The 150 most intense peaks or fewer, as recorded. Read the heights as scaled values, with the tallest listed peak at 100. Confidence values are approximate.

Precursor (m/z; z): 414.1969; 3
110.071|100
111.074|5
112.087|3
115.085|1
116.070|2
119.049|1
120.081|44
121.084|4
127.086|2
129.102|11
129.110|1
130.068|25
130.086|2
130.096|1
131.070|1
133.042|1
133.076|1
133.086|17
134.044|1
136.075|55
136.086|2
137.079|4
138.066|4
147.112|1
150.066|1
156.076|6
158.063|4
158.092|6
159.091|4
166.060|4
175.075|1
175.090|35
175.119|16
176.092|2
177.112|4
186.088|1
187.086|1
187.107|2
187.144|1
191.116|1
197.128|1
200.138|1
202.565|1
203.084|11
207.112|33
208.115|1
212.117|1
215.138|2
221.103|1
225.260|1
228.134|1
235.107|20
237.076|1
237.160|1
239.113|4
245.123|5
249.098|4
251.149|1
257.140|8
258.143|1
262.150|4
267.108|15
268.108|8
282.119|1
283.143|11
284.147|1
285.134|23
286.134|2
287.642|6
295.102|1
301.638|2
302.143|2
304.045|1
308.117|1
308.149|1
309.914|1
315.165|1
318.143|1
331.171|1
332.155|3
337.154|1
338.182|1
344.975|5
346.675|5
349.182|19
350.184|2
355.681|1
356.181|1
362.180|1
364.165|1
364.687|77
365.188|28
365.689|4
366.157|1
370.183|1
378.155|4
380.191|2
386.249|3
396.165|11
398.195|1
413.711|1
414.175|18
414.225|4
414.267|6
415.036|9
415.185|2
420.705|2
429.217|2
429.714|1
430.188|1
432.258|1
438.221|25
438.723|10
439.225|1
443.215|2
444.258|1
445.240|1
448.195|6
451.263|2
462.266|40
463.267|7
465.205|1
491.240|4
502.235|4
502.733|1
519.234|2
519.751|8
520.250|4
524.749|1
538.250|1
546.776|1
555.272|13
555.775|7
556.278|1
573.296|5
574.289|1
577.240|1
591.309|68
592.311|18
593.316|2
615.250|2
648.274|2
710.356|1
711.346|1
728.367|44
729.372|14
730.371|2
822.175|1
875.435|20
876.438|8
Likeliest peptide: MAYFHELSSR, probability 0.99
Theoretical neutral mass: 1239.5706 Da
Mass error: -1.4 ppm
Matched intensity: 80%
Residues the ladder does not order: none
Fragment ions: 175.119 y1, 262.150 y2, 349.182 y3, 462.266 y4, 591.309 y5, 728.367 y6, 364.687 y6 2+, 875.435 y7, 438.221 y7 2+, 519.751 y8 2+, 555.272 y9 2+, 203.084 b2, 158.092 y1-NH3, 245.123 y2-NH3, 331.171 y3-H2O, 332.155 y3-NH3, 444.258 y4-H2O, 445.240 y4-NH3, 573.296 y5-H2O, 287.642 y5-NH3 2+, 710.356 y6-H2O, 711.346 y6-NH3, 355.681 y6-H2O 2+, 429.217 y7-H2O 2+, 175.090 a2, 207.112 int(AY-CO), 235.107 int(AY), 239.113 int(HE-CO), 249.098 int(HE-H2O), 257.140 int(FH-CO), 267.108 int(HE), 285.134 int(FH), 362.180 int(HEL-H2O), 380.191 int(HEL), 396.165 int(FHE-H2O), 414.175 int(FHE), 448.195 int(YFH), 519.234 int(AYFH), 577.240 int(YFHE), 110.071 Imm-H, 112.087 Imm-R-NH3, 120.081 Imm-F, 136.075 Imm-Y, 111.074 Imm-H isotope, 121.084 Imm-F isotope, 137.079 Imm-Y isotope, 176.092 a2 isotope, 208.115 int(AY-CO) isotope, 258.143 int(FH-CO) isotope, 286.134 int(FH) isotope, 350.184 y3 isotope, 356.181 y6-H2O 2+ isotope, 365.188 y6 2+ isotope, 365.689 y6 2+ 2nd isotope, 438.723 y7 2+ isotope, 439.225 y7 2+ 2nd isotope, 463.267 y4 isotope, 520.250 y8 2+ isotope, 555.775 y9 2+ isotope, 556.278 y9 2+ 2nd isotope, 592.311 y5 isotope, 593.316 y5 2nd isotope, 729.372 y6 isotope, 730.371 y6 2nd isotope, 876.438 y7 isotope

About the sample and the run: Sample origin: Homo sapiens. Sample details: material: urine; clinical group: healthy; extract: protein fraction (ultrafiltration retentate, digested); fraction: fraction 7-9; method: LC-MS/MS, Q Exactive. The fragments were produced by HCD.